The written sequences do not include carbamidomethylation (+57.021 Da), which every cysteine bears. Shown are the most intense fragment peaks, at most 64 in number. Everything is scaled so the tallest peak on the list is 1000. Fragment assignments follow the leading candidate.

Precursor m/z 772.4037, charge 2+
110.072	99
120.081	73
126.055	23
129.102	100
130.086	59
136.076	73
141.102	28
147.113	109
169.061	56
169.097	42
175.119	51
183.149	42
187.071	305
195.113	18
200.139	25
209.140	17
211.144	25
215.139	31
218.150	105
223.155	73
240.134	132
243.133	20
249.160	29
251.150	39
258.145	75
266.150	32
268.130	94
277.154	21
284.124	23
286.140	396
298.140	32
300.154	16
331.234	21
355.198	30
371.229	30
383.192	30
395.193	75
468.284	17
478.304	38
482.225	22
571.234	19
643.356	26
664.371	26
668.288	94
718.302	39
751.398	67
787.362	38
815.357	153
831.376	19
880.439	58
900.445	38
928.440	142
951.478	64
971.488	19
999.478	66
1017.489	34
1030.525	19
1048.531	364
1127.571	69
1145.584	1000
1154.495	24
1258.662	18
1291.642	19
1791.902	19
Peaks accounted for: 147.113 (y1+ +K), 218.150 (y2+ +A), 331.234 (y3+ +I), 478.304 (y4+ +F), 751.398 (y7+ +SGE), 951.478 (y9+ +AE), 1048.531 (y10+ +P), 1145.584 (y11+ +P), 1258.662 (y12+ +L), 187.071 (b2+ +EG), 286.140 (b3+ +V), 664.371 (b7+), 880.439 (b9+ +ES), 129.102 (y1-H2O+), 130.086 (y1-NH3+), 200.139 (y2-H2O+), 1030.525 (y10-H2O+), 1127.571 (y11-H2O+), 169.061 (b2-H2O+), 268.130 (b3-H2O+), 258.145 (a3+), 141.102 (internal PA-CO), 169.097 (internal PA), 183.149 (internal LP-CO), 195.113 (internal PP), 211.144 (internal LP), 266.150 (internal PPA), 298.140 (internal PAE), 395.193 (internal PPAE), 482.225 (internal PPAES), 571.234 (internal PAESGE), 120.081 (immonium F)
Candidates, best first:
1. EGVLPPAESGEFIAK	0.99
Modified residues: none
Formula: C70H110N16O23
Calculated monoisotopic mass: 1542.7930 Da
Explained intensity: 70%
Cleavages seen: 12 of 14
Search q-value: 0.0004
Order not fixed by the main ion series: E1-G2, G10-E11

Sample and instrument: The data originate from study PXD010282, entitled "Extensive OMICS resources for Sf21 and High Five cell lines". Species in the dataset: Spodoptera frugiperda and Trichoplusia ni. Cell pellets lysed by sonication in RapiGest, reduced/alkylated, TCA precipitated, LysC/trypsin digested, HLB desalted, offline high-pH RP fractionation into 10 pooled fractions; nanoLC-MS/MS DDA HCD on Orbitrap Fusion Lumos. Digestion was done with trypsin. Fragment m/z values are singly charged equivalents where a charge could be assigned, and as recorded otherwise.